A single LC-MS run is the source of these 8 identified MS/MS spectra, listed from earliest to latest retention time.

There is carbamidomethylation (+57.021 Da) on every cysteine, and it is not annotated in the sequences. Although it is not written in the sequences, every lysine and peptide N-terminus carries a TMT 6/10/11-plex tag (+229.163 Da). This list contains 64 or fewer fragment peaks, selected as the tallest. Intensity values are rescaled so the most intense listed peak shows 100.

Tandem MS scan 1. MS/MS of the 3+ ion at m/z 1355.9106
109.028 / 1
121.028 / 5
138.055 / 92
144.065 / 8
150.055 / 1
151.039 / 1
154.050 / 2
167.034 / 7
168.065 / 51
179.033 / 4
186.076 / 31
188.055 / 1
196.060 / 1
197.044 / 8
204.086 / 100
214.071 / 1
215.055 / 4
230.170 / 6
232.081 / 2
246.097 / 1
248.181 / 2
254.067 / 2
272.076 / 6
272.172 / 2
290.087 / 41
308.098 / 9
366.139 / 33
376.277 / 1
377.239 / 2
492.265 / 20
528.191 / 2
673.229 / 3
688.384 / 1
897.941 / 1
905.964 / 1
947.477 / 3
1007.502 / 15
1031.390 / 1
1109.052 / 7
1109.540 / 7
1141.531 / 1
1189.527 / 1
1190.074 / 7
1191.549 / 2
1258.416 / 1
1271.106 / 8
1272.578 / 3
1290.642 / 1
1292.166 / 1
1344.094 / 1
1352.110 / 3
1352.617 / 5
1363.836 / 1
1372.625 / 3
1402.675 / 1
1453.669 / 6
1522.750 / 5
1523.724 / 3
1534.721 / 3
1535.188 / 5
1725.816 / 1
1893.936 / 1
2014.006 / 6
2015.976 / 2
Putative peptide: FDPVTGEVN[+2253.7776]STYPR isolated at M+1
Reliability: highly likely
Modified residues: an N-glycan of composition HexNAc4Hex7NeuGc1 on N9
Calculated monoisotopic mass: 4063.6876 Da
Neutral mass: 4064.710 Da (M+1 peak)
Ion assignments:
272.172 → y2
377.239 → b1
492.265 → b2
688.384 → b4
947.477 → y8-H2O
1522.750 → b12-NH3
138.055 → HexNAc fragment oxonium
144.065 → HexNAc fragment oxonium
168.065 → HexNAc-2H2O oxonium
186.076 → HexNAc-H2O oxonium
204.086 → HexNAc oxonium
290.087 → NeuGc-H2O oxonium
308.098 → NeuGc oxonium
366.139 → HexHexNAc oxonium
528.191 → Hex2HexNAc oxonium
905.964 → Y0²⁺
1007.502 → Y1²⁺
1109.052 → Y2²⁺
1190.074 → Y3²⁺
1271.106 → Y4²⁺
1352.110 → Y5²⁺
2014.006 → Y1
230.170 → whole tag
1352.617 → Y5²⁺ M+1

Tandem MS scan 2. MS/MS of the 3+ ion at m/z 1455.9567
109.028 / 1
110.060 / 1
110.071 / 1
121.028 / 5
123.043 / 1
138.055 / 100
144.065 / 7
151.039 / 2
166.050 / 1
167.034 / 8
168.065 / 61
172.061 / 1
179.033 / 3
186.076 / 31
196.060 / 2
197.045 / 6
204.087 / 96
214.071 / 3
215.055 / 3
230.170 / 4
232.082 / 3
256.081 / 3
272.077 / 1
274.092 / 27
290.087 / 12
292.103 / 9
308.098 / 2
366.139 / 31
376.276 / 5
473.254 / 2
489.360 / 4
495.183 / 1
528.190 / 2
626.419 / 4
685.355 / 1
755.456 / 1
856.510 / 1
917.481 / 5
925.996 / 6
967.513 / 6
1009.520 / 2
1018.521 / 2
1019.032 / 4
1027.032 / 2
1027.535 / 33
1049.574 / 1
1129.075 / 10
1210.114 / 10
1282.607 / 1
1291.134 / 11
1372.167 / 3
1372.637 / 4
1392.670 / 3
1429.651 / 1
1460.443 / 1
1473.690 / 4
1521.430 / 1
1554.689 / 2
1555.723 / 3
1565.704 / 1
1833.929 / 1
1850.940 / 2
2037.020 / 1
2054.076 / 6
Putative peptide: NENFNFTEHLK carrying about 2515 Da of N-glycan of unsettled composition
Reliability: highly likely
Neutral mass: 4364.848 Da
Ion assignments:
376.276 → y1
489.360 → y2
626.419 → y3
755.456 → y4
856.510 → y5
473.254 → b2
138.055 → HexNAc fragment oxonium
144.065 → HexNAc fragment oxonium
168.065 → HexNAc-2H2O oxonium
186.076 → HexNAc-H2O oxonium
204.087 → HexNAc oxonium
366.139 → HexHexNAc oxonium
528.190 → Hex2HexNAc oxonium
685.355 → Y1³⁺
925.996 → Y0²⁺
1027.535 → Y1²⁺
1129.075 → Y2²⁺
1291.134 → Y4²⁺
2054.076 → Y1
110.071 → imm(H)
230.170 → whole tag

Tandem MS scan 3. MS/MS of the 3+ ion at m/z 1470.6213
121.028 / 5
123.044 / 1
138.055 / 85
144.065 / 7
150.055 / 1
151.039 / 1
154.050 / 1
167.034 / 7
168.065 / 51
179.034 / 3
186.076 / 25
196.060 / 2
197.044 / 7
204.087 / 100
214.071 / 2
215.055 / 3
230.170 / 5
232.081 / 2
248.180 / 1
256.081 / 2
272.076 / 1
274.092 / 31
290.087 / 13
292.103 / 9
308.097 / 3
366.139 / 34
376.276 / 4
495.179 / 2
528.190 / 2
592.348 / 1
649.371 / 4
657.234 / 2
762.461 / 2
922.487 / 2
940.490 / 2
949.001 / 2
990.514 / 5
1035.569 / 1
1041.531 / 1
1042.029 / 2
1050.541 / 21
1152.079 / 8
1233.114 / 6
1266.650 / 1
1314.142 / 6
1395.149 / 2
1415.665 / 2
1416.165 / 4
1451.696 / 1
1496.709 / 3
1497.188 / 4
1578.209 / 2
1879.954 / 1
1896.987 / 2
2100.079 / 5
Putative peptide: N[+2511.8628]SSLCALCIGSEK isolated at M+1
Reliability: highly likely
Modified residues: an N-glycan of composition HexNAc4Hex5NeuAc2NeuGc1 on N1
Calculated monoisotopic mass: 4407.8478 Da
Neutral mass: 4408.842 Da (M+1 peak)
Ion assignments:
376.276 → y1
592.348 → y3
649.371 → y4
762.461 → y5
922.487 → y6
1035.569 → y7
1266.650 → y9
138.055 → HexNAc fragment oxonium
144.065 → HexNAc fragment oxonium
168.065 → HexNAc-2H2O oxonium
186.076 → HexNAc-H2O oxonium
204.087 → HexNAc oxonium
274.092 → NeuAc-H2O oxonium
290.087 → NeuGc-H2O oxonium
292.103 → NeuAc oxonium
308.097 → NeuGc oxonium
366.139 → HexHexNAc oxonium
528.190 → Hex2HexNAc oxonium
657.234 → HexHexNAcNeuAc oxonium
949.001 → Y0²⁺
1050.541 → Y1²⁺
1152.079 → Y2²⁺
1233.114 → Y3²⁺
1314.142 → Y4²⁺
1395.149 → Y5²⁺
1896.987 → Y0
2100.079 → Y1
230.170 → whole tag

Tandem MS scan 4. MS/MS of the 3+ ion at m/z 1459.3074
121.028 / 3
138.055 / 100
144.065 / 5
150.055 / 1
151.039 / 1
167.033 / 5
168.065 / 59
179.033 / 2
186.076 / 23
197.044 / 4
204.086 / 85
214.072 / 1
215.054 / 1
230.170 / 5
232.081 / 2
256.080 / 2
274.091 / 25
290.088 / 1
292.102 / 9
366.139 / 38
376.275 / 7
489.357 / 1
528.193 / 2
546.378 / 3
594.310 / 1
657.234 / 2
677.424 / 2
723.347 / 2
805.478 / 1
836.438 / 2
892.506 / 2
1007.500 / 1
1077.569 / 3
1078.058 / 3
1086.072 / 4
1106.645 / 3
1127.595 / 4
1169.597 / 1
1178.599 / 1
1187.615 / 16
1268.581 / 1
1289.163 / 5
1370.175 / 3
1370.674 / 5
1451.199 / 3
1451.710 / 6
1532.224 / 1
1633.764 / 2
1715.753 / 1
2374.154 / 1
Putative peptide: SNYELN[+2204.7724]DTLSQMGIK
Reliability: highly likely
Modified residues: an N-glycan of composition HexNAc4Hex5NeuAc2 on N6
Calculated monoisotopic mass: 4374.9070 Da
Neutral mass: 4374.900 Da
Ion assignments:
376.275 → y1
489.357 → y2
546.378 → y3
677.424 → y4
805.478 → y5
892.506 → y6
1106.645 → y8
594.310 → b3
723.347 → b4
836.438 → b5
138.055 → HexNAc fragment oxonium
144.065 → HexNAc fragment oxonium
168.065 → HexNAc-2H2O oxonium
186.076 → HexNAc-H2O oxonium
204.086 → HexNAc oxonium
274.091 → NeuAc-H2O oxonium
292.102 → NeuAc oxonium
366.139 → HexHexNAc oxonium
528.193 → Hex2HexNAc oxonium
657.234 → HexHexNAcNeuAc oxonium
1086.072 → Y0²⁺
1187.615 → Y1²⁺
1289.163 → Y2²⁺
1370.175 → Y3²⁺
1451.199 → Y4²⁺
1532.224 → Y5²⁺
230.170 → whole tag
1370.674 → Y3²⁺ M+1
1451.710 → Y4²⁺ M+1

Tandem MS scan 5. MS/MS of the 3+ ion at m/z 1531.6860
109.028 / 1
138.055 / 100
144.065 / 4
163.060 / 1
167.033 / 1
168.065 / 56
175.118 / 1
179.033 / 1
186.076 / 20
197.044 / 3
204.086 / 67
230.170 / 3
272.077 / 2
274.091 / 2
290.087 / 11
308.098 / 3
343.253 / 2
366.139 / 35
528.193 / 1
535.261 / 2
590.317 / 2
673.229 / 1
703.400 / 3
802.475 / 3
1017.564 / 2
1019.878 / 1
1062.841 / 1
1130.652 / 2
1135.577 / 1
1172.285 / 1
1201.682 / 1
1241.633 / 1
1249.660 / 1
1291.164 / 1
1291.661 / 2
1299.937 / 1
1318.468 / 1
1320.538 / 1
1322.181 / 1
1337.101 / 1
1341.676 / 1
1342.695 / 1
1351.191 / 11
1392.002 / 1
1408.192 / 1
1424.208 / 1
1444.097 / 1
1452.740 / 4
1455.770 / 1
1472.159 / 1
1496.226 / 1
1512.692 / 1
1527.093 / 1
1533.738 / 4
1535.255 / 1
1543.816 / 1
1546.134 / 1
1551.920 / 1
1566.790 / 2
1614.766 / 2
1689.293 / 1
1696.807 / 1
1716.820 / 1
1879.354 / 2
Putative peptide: LSCLVTNLASYDGLNISWSR plus an N-glycan near 2093 Da; its composition is open, taking the precursor as the M+2 isotope peak
Reliability: highly likely
Neutral mass: 4592.036 Da
Ion assignments:
175.118 → y1
535.261 → y4
1696.807 → y15
343.253 → b1
590.317 → b3
703.400 → b4
802.475 → b5
1017.564 → b7
1130.652 → b8
1201.682 → b9
1566.790 → b12
138.055 → HexNAc fragment oxonium
144.065 → HexNAc fragment oxonium
168.065 → HexNAc-2H2O oxonium
186.076 → HexNAc-H2O oxonium
204.086 → HexNAc oxonium
366.139 → HexHexNAc oxonium
528.193 → Hex2HexNAc oxonium
1249.660 → Y0²⁺
1351.191 → Y1²⁺
1424.208 → Y1+Fuc²⁺
1452.740 → Y2²⁺
1533.738 → Y3²⁺
1614.766 → Y4²⁺
230.170 → whole tag

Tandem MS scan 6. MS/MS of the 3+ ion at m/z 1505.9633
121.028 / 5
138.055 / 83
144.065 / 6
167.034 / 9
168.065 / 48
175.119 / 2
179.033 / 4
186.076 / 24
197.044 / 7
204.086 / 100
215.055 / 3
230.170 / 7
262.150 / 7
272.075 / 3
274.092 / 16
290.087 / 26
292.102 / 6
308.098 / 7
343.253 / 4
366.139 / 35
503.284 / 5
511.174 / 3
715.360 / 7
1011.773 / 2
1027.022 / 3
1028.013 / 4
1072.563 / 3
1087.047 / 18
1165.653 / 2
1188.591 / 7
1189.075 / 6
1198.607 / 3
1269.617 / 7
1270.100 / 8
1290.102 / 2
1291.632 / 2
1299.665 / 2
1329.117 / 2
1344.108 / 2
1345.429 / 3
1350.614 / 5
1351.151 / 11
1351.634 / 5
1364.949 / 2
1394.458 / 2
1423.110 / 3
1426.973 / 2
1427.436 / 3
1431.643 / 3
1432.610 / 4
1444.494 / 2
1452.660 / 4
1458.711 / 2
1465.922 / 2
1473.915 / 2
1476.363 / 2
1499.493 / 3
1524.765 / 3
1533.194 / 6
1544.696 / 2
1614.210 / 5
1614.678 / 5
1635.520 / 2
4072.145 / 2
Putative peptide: LCPDCPLLAPLN[+2544.8730]DSR isolated at M+1
Reliability: highly likely
Modified residues: an N-glycan of composition HexNAc4Hex7NeuAc1NeuGc1 on N12
Calculated monoisotopic mass: 4513.8694 Da
Neutral mass: 4514.868 Da (M+1 peak)
Ion assignments:
175.119 → y1
262.150 → y2
343.253 → b1
503.284 → b2
715.360 → b4
1198.607 → b8
138.055 → HexNAc fragment oxonium
144.065 → HexNAc fragment oxonium
168.065 → HexNAc-2H2O oxonium
186.076 → HexNAc-H2O oxonium
204.086 → HexNAc oxonium
274.092 → NeuAc-H2O oxonium
290.087 → NeuGc-H2O oxonium
292.102 → NeuAc oxonium
308.098 → NeuGc oxonium
366.139 → HexHexNAc oxonium
1087.047 → Y1²⁺
1188.591 → Y2²⁺
1269.617 → Y3²⁺
230.170 → whole tag

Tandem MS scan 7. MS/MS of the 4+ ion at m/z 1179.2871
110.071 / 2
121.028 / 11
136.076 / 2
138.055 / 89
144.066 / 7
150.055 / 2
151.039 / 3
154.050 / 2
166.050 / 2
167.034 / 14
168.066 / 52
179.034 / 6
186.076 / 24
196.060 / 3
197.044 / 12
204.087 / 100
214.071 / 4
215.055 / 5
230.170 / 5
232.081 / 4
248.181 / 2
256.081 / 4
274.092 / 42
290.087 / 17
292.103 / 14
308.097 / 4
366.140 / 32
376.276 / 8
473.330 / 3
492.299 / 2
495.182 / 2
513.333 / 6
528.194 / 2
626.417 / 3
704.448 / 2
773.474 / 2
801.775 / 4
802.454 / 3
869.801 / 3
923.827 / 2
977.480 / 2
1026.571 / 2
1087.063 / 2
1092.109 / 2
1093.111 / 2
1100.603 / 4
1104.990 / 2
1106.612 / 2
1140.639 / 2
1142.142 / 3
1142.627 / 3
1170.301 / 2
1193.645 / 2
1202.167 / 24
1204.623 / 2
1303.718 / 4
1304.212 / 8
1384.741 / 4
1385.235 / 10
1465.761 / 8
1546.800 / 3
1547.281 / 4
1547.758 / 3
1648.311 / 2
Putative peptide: GLGFN[+2511.8628]LTELAEAEIHK isolated at M+2
Reliability: highly likely
Modified residues: an N-glycan of composition HexNAc4Hex5NeuAc2NeuGc1 on N5
Calculated monoisotopic mass: 4711.0933 Da
Neutral mass: 4713.119 Da (M+2 peak)
Ion assignments:
376.276 → y1
513.333 → y2
626.417 → y3
1026.571 → y7
138.055 → HexNAc fragment oxonium
144.066 → HexNAc fragment oxonium
168.066 → HexNAc-2H2O oxonium
186.076 → HexNAc-H2O oxonium
204.087 → HexNAc oxonium
274.092 → NeuAc-H2O oxonium
290.087 → NeuGc-H2O oxonium
292.103 → NeuAc oxonium
308.097 → NeuGc oxonium
366.140 → HexHexNAc oxonium
528.194 → Hex2HexNAc oxonium
801.775 → Y1³⁺
1100.603 → Y0²⁺
1202.167 → Y1²⁺
1303.718 → Y2²⁺
1384.741 → Y3²⁺
1465.761 → Y4²⁺
1546.800 → Y5²⁺
110.071 → imm(H)
230.170 → whole tag
1304.212 → Y2²⁺ M+1
1385.235 → Y3²⁺ M+1

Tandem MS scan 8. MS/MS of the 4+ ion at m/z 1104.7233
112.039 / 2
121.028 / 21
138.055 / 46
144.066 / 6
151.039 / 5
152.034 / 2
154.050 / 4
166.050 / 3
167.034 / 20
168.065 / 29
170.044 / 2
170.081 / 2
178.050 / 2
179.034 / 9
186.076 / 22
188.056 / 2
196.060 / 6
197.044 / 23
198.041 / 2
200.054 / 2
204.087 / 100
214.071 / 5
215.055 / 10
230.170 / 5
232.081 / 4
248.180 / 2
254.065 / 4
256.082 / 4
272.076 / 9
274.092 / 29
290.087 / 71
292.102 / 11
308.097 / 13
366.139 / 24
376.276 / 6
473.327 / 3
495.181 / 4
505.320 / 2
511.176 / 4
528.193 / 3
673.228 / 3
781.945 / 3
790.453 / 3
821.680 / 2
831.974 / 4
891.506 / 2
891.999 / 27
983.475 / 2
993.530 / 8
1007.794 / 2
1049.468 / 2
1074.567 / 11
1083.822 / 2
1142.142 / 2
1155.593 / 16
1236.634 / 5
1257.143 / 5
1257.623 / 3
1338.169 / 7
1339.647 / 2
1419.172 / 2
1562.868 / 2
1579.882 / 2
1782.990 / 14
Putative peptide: FN[+2835.9684]LTEIQEK
Reliability: highly likely
Modified residues: an N-glycan of composition HexNAc4Hex7NeuAc2NeuGc1 on N2
Calculated monoisotopic mass: 4414.8707 Da
Neutral mass: 4414.864 Da
Ion assignments:
376.276 → y1
505.320 → y2
138.055 → HexNAc fragment oxonium
144.066 → HexNAc fragment oxonium
168.065 → HexNAc-2H2O oxonium
186.076 → HexNAc-H2O oxonium
204.087 → HexNAc oxonium
274.092 → NeuAc-H2O oxonium
290.087 → NeuGc-H2O oxonium
292.102 → NeuAc oxonium
308.097 → NeuGc oxonium
366.139 → HexHexNAc oxonium
528.193 → Hex2HexNAc oxonium
790.453 → Y0²⁺
891.999 → Y1²⁺
993.530 → Y2²⁺
1074.567 → Y3²⁺
1155.593 → Y4²⁺
1236.634 → Y5²⁺
1579.882 → Y0
1782.990 → Y1
230.170 → whole tag

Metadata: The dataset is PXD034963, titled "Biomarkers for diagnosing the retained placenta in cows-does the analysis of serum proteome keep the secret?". Origin (species): Bos taurus. Sample details: material: serum; time: 12-24 h after calving; mixed groups: retained placenta and physiologic puerperium samples plus pooled internal standard. Proteolysis was carried out with trypsin. The data come from Q Exactive.